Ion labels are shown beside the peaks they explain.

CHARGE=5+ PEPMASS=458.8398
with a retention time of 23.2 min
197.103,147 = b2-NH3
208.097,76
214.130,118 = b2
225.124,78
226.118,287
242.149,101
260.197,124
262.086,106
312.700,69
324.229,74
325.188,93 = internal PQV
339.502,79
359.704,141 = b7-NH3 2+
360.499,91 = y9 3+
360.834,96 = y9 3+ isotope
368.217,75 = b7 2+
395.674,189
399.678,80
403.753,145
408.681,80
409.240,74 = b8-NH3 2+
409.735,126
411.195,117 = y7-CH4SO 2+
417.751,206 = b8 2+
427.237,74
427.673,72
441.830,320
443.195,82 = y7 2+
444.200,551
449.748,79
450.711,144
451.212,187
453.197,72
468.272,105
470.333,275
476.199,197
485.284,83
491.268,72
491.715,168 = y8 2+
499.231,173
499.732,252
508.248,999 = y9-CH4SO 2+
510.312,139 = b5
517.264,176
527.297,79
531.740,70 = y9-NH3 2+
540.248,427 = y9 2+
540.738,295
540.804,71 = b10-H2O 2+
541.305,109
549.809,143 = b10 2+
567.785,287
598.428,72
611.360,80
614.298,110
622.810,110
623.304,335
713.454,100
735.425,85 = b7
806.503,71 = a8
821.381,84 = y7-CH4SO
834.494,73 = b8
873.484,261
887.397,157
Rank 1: GRPKAPQVYTIPPPKEQM(ox)AK + a calcium ion in place of two protons (+37.947 Da) (site open) - 0.40 or other - 0.60

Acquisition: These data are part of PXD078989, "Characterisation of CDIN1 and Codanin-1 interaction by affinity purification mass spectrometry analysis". The sample derives from Homo sapiens. The study asks which proteins interact with endogenous CDIN1, a protein mutated in congenital dyserythropoietic anaemia type I, in an erythroid cell line. It also characterises the CDIN1–Codanin-1 complex as an RNA nuclease. Affinity purification mass spectrometry used HUDEP-2 cells with endogenously 3xFLAG-tagged CDIN1, compared against untagged wild-type cells. Sample conditions: strain: HUDEP-2. The digestion used trypsin. Run on Q Exactive, fragmented with HCD.